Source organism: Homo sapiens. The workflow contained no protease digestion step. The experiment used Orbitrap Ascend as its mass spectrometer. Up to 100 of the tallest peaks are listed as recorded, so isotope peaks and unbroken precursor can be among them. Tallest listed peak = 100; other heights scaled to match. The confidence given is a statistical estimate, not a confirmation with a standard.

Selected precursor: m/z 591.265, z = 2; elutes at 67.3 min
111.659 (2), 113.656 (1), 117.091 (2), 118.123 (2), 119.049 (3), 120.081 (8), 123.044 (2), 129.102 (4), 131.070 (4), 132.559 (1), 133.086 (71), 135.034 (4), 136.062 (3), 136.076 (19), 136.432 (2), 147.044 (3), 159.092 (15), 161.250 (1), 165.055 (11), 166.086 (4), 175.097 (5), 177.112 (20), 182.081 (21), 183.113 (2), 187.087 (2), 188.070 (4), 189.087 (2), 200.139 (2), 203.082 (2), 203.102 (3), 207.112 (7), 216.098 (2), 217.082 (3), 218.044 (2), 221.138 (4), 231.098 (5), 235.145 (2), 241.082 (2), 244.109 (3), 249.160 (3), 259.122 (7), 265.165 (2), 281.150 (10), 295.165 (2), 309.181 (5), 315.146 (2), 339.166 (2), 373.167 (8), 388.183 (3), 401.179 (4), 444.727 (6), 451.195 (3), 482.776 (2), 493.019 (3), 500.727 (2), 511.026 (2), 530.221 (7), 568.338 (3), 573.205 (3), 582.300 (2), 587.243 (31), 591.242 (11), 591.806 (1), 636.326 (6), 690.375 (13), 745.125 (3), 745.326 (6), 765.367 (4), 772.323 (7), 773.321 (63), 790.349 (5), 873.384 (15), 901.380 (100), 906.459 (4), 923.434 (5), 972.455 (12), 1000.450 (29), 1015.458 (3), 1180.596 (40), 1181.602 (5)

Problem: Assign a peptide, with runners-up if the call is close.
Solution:
1) REDEGWQVY - very strong

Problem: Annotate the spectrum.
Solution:
136.076: imm(Y)
159.092: imm(W)
182.081: y1
244.109: GW internal
281.150: y2
315.146: WQ internal
401.179: b3
451.195: b7++
500.727: b8++
530.221: b4
587.243: b5
745.326: a6
773.321: b6
873.384: a7
901.380: b7
972.455: a8
1000.450: b8

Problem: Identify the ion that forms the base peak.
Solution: m/z 901.380 represents b7, namely the first 7 residues (REDEGWQ), charge 1+.